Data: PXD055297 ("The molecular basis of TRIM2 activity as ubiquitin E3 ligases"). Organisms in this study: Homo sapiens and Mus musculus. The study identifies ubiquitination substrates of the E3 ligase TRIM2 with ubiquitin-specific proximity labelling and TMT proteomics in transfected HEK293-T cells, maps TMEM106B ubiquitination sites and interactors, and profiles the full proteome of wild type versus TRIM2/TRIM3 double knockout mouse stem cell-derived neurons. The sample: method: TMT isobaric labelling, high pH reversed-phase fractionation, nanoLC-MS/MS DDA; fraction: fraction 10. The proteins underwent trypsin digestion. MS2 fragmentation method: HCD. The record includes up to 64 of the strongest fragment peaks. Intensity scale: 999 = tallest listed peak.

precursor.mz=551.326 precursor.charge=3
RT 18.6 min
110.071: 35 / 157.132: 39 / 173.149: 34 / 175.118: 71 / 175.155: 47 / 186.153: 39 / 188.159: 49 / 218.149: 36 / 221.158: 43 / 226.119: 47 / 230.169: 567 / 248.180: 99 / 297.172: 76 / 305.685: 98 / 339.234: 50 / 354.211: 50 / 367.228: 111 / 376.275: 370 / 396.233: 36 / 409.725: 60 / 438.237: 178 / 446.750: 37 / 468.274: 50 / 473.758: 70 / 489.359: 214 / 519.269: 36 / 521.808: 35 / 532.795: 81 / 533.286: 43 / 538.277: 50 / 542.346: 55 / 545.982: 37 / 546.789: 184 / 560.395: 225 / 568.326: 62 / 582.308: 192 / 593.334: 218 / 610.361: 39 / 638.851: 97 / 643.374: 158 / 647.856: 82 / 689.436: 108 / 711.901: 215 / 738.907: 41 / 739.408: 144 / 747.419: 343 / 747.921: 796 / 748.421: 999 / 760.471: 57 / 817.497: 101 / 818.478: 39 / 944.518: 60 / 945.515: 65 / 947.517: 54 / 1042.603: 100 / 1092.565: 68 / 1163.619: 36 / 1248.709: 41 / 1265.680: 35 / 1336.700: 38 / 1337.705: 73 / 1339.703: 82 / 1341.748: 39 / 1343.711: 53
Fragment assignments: 230.169 = intact tag, 376.275 = y1, 560.395 = y3, 593.334 = b3-17, 489.359 = y2, 582.308 = b9(2+), 546.789 = b8(2+), 438.237 = b6-17(2+), 643.374 = y10(2+), 367.228 = b1, 689.436 = y4, 817.497 = y6, 1042.603 = y8, 305.685 = b3(2+), 638.851 = b10(2+), 297.172 = b3-17(2+), 473.758 = b7-17(2+), 1092.565 = b8, 945.515 = b7-18, 409.725 = b5-17(2+), 760.471 = y5, 538.277 = b8-17(2+), 354.211 = b4(2+), 339.234 = a1, 226.119 = internal PQ, 610.361 = b3, 446.750 = b6(2+), 1163.619 = b9, 521.808 = y8(2+), 110.071 = immonium H
Peptide: (tmt)-HSRPQGAEAIK(tmt)
Reliability: almost certain, 99%
PTMs: a TMT 6/10/11-plex tag on the N-terminus and a TMT 6/10/11-plex tag on K11 | Molecular formula: C66[13C]8H124N20[15N]2O20 | Bond coverage: 9 of 10 | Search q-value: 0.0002 | Protein match: DNA-directed RNA polymerase I subunit RPA1 (Polr1a, O35134) | Taxon: Mus musculus | Order taken from the database: S2-R3